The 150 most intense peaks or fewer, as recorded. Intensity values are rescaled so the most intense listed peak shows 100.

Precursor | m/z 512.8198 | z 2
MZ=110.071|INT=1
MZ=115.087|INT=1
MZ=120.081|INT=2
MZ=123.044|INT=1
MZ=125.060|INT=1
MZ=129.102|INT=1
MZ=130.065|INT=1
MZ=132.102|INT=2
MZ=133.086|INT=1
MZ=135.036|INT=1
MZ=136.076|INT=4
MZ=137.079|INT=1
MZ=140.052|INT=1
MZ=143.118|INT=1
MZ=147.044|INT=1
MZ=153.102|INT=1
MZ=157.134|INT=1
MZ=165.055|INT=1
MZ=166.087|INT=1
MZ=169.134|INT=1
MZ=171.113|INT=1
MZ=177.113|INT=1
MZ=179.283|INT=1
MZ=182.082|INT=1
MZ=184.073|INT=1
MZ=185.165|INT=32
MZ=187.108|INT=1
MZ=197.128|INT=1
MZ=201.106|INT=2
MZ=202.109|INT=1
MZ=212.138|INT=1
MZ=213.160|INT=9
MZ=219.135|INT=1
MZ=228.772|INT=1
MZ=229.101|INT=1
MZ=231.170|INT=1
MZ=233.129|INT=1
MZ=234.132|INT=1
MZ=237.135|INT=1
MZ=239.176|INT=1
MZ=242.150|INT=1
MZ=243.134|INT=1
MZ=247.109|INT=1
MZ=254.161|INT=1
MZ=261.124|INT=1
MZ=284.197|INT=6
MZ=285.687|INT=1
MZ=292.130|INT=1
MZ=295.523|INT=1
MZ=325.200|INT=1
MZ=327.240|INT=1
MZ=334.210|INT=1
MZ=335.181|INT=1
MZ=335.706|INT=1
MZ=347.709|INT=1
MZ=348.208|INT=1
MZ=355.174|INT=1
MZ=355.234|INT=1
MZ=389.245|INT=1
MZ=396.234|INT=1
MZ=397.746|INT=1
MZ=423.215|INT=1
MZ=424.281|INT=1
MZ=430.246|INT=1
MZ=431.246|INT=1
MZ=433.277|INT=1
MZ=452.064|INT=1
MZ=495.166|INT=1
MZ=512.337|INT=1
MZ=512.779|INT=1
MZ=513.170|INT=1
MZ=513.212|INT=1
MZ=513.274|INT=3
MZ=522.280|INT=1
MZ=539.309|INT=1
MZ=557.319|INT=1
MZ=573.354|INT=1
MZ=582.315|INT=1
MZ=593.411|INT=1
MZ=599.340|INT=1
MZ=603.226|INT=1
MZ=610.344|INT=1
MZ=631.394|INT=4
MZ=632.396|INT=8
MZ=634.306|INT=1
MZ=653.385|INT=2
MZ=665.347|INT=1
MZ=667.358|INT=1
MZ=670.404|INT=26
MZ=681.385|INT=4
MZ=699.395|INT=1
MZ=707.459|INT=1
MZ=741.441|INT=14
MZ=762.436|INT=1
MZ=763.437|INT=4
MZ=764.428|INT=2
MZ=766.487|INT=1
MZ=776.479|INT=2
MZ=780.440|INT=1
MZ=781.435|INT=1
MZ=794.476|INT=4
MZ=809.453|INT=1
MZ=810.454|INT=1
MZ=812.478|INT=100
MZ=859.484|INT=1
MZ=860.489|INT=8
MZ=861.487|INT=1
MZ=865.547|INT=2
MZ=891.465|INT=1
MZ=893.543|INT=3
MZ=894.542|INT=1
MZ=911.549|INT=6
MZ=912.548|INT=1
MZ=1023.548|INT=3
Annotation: y1 +L at 132.10; y2 +V at 231.17; y4 +RW at 573.35; y5 +P at 670.40; y5^2 at 335.71; y6 +A at 741.44; y7 +A at 812.48; y8 +V at 911.55; b2 +LV at 213.16; b3 +A at 284.20; b4 +A at 355.23; b8 at 893.54; a2 at 185.17; a4 at 327.24; a8 at 865.55; int. VA-CO at 143.12; int. VA at 171.11; int. VAA at 242.15; int. PR at 254.16; int. APR at 325.20; int. AAPR at 396.23; int. PRWV at 539.31; b8 M+1 at 894.54; y8 M+1 at 912.55
Sequences that fit:
1) LVAAPRWVL	99%
Formula: C50H81N13O10 | Backbone bonds with an ion: 7 of 8 | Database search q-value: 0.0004

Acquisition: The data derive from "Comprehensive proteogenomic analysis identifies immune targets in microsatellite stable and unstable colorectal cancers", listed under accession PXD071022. Organism of origin: Homo sapiens. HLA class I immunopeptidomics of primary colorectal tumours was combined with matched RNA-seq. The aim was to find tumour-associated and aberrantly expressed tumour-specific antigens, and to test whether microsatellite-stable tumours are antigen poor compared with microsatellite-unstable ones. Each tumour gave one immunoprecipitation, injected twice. The peptides went into the measurement without being digested by a protease. Mass spectrometer used: Orbitrap Ascend.